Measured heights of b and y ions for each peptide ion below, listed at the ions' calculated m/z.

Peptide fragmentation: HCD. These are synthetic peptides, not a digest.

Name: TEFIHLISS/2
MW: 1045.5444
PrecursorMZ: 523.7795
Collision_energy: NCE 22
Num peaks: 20
106.050 150 y1
193.082 869 y2
231.098 719 b2
306.166 30 y3
371.200 110 b6++
378.166 80 b3
408.734 20 y7++
419.250 10 y4
427.742 100 b7++
471.258 310 b8++
473.256 20 y8++
491.250 20 b4
556.309 90 y5
628.309 90 b5
669.393 100 y6
741.393 350 b6
816.461 859 y7
854.477 999 b7
941.509 180 b8
945.504 40 y8

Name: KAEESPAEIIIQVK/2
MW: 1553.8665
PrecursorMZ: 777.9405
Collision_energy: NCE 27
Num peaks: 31
147.113 300 y1
200.139 210 b2
246.181 380 y2
329.182 170 b3
374.240 310 y3
458.225 240 b4
478.240 280 b9++
487.324 310 y4
505.816 70 y9++
534.782 370 b10++
545.257 430 b5
591.324 220 b11++
600.408 270 y5
642.309 60 b6
655.354 80 b12++
704.888 110 b13++
713.346 80 b7
713.492 120 y6
842.389 280 b8
842.535 60 y7
913.572 100 y8
955.473 450 b9
1010.624 999 y9
1068.557 579 b10
1097.656 470 y10
1181.641 420 b11
1226.699 160 y11
1309.700 300 b12
1355.742 310 y12
1408.768 140 b13
1426.779 340 y13

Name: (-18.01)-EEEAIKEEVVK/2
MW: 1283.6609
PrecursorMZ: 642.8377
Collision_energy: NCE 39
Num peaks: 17
147.113 849 y1
241.082 739 b2
246.181 390 y2
345.250 80 y3
366.219 50 y6++
370.124 999 b3
441.162 879 b4
474.292 140 y4
554.246 200 b5
603.335 170 y5
682.341 40 b6
731.430 380 y6
811.383 260 b7
844.514 130 y7
915.551 50 y8
940.426 330 b8
1039.494 40 b9

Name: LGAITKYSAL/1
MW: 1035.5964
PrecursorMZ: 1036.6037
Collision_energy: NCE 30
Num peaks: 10
171.113 140 b2
242.150 689 b3
355.234 290 b4
456.282 480 b5
581.329 440 y5
584.377 320 b6
682.377 390 y6
747.440 999 b7
834.472 549 b8
905.509 440 b9

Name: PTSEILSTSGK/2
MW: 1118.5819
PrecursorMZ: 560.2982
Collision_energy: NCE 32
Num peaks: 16
147.113 141 y1
199.108 478 b2
204.134 130 y2
286.140 65 b3
291.166 163 y3
392.214 174 y4
415.182 228 b4
479.246 423 y5
511.772 22 y10++
528.266 130 b5
592.330 467 y6
641.350 54 b6
705.414 304 y7
834.457 185 y8
921.489 999 y9
1022.536 640 y10

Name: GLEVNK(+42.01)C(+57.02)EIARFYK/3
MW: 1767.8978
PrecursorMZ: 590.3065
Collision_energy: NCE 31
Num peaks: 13
147.113 230 y1
171.113 549 b2
300.155 240 b3
310.176 80 y2
543.774 170 y8++
628.826 340 y9++
684.383 150 y5
685.848 869 y10++
735.382 769 y11++
797.467 130 y6
799.903 999 y12++
926.509 130 y7
1086.540 340 y8

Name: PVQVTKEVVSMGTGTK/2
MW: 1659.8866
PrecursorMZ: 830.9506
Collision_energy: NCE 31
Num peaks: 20
147.113 50 y1
197.128 220 b2
248.160 50 y2
325.187 999 b3
424.255 430 b4
463.251 110 y5
525.303 70 b5
594.292 100 y6
681.324 370 y7
732.890 430 y14++
780.392 250 y8
782.441 270 b7
879.460 210 y9
881.509 220 b8
980.578 70 b9
1008.503 420 y10
1136.598 380 y11
1198.650 70 b11
1237.646 729 y12
1336.714 430 y13

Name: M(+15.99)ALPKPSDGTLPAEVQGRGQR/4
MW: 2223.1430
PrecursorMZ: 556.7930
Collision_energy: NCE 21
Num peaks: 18
219.080 64 b2
332.164 106 b3
366.532 255 y10+++
404.227 21 y11+++
500.768 42 y9++
507.750 85 b10++
549.294 999 y10++
556.620 489 y16+++
564.292 64 b11++
605.836 42 y11++
631.669 276 y18+++
669.364 170 y19+++
684.871 21 y13++
693.043 64 y20+++
742.384 21 y14++
834.427 64 y16++
1014.492 64 b10
1127.577 42 b11

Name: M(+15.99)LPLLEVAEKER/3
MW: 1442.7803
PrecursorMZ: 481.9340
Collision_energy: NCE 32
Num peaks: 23
175.119 170 y1
216.632 20 y3++
261.127 200 b2
281.153 20 y4++
304.162 70 y2
316.672 80 y5++
358.180 10 b3
366.206 160 y6++
430.727 80 y7++
432.257 190 y3
471.264 30 b4
487.269 360 y8++
543.811 240 y9++
561.299 260 y4
584.348 30 b5
592.338 999 y10++
632.336 639 y5
648.880 30 y11++
713.390 30 b6
731.405 440 y6
860.447 539 y7
973.531 659 y8
1086.615 160 y9